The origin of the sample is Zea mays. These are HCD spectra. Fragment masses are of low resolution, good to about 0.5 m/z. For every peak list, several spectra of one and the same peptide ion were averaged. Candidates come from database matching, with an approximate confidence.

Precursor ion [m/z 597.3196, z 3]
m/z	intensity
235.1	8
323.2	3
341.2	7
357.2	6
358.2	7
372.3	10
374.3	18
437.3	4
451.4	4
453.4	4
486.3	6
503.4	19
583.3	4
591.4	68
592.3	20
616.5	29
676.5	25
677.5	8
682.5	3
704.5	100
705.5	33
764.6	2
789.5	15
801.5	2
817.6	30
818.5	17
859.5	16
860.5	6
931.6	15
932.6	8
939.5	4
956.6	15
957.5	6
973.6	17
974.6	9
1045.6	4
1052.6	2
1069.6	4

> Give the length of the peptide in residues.
It has 15 residues.

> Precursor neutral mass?
The m/z less the proton mass (1.00728), all multiplied by 3, is 1788.937 Da.

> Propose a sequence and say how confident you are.
1) ARTDFLLNNELEVQK, very strong

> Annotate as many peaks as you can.
357.2	y3-NH3
374.3	y3
486.3	y4-NH3
503.4	y4
591.4	b5
592.3	b5 iso1
616.5	y5
676.5	a6
704.5	b6
705.5	b6 iso1
789.5	a7
817.6	b7
818.5	b7 iso1
859.5	y7
860.5	y7 iso1
931.6	b8
932.6	b8 iso1
956.6	y8-NH3
957.5	y8-NH3 iso1
973.6	y8
974.6	y8 iso1
1045.6	b9
1069.6	y9-NH3